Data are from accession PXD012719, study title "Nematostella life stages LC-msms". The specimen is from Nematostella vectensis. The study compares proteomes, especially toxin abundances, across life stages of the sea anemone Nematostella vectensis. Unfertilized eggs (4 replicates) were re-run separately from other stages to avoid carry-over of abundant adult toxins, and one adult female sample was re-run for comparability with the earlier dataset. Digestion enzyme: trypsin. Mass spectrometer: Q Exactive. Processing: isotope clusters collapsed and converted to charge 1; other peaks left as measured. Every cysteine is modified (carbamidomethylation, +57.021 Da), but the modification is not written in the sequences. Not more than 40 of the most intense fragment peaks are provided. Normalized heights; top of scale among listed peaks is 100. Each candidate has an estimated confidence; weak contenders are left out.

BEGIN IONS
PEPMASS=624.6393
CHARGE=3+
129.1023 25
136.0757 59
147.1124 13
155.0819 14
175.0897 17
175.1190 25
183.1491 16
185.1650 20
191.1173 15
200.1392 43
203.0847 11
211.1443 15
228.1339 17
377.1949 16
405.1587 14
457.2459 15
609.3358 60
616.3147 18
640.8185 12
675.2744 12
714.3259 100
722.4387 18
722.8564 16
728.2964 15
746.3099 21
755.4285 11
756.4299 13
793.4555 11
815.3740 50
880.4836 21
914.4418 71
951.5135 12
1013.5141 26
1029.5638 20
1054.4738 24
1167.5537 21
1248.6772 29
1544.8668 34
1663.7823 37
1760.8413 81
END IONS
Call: MASAGADAALVVTPCFYK
Confidence in the match: confident, 99%
Other contenders: none found
Error: +0.2 ppm
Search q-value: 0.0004
Organism: Nematostella vectensis
Fragment annotation: y1 +K at 147.11, y3 +FY at 457.25, y5 +PC at 714.33, y6 +T at 815.37, y7 +V at 914.44, y8 +V at 1013.51, b2 +MA at 203.08, b8 at 675.27, b9 +A at 746.31, y1-H2O at 129.10, b9-H2O at 728.30, a2 at 175.09, PCF internal at 405.16, immonium Y at 136.08